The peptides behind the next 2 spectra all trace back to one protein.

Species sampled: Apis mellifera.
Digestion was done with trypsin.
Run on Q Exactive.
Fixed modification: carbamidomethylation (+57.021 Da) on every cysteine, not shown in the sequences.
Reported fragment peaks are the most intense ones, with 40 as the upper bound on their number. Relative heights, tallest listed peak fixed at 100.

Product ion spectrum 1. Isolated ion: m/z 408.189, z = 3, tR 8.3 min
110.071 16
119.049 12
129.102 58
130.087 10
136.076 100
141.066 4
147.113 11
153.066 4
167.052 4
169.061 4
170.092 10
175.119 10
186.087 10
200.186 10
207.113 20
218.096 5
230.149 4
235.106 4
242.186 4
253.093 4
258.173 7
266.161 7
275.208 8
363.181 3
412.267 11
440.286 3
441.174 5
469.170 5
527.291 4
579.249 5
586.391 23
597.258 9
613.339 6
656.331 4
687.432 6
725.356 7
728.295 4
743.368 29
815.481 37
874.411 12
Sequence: YANMSEDHKK
P(correct): 99%
Peaks accounted for:
110.071 16 immonium H
119.049 12 unknown
129.102 58 y1-H2O
130.087 10 y1-NH3
136.076 100 immonium Y
141.066 4 unknown
147.113 11 y1
153.066 4 unknown
167.052 4 unknown
169.061 4 unknown
170.092 10 unknown
175.119 10 unknown
186.087 10 int. AN
200.186 10 unknown
207.113 20 a2
218.096 5 unknown
230.149 4 unknown
235.106 4 b2
242.186 4 unknown
253.093 4 int. DH
258.173 7 unknown
266.161 7 int. HK
275.208 8 y2
363.181 3 y6-H2O²⁺
412.267 11 y3
440.286 3 unknown
441.174 5 unknown
469.170 5 int. SEDH
527.291 4 y4
579.249 5 unknown
586.391 23 unknown
597.258 9 unknown
613.339 6 unknown
656.331 4 y5
687.432 6 unknown
725.356 7 y6-H2O
728.295 4 unknown
743.368 29 y6
815.481 37 unknown
874.411 12 y7

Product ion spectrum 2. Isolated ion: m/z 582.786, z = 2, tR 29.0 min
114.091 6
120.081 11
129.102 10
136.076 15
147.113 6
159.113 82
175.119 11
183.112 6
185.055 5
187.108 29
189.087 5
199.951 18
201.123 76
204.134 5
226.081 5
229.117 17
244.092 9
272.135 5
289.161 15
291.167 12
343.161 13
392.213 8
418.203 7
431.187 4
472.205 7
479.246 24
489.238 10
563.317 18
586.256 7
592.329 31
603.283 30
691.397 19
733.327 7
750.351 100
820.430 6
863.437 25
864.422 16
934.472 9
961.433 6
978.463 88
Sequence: SVDIFNAENR
P(correct): 99%
Peaks accounted for:
114.091 6 unknown
120.081 11 immonium F
129.102 10 unknown
136.076 15 unknown
147.113 6 unknown
159.113 82 a2
175.119 11 y1
183.112 6 unknown
185.055 5 unknown
187.108 29 b2
189.087 5 unknown
199.951 18 unknown
201.123 76 int. DI-CO
204.134 5 unknown
226.081 5 int. EN-H2O
229.117 17 int. DI
244.092 9 int. EN
272.135 5 y2-NH3
289.161 15 y2
291.167 12 unknown
343.161 13 unknown
392.213 8 unknown
418.203 7 y3
431.187 4 unknown
472.205 7 unknown
479.246 24 unknown
489.238 10 y4
563.317 18 unknown
586.256 7 y5-NH3
592.329 31 unknown
603.283 30 y5
691.397 19 unknown
733.327 7 y6-NH3
750.351 100 y6
820.430 6 unknown
863.437 25 y7
864.422 16 unknown
934.472 9 unknown
961.433 6 y8-NH3
978.463 88 y8

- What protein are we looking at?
  Indole-3-acetaldehyde oxidase (LOC724933, A0A7M7IGD2).

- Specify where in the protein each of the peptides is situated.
  YANMSEDHKK (919-928), SVDIFNAENR (949-958).

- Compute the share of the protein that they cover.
  20 of 1270 amino acid residues (2%).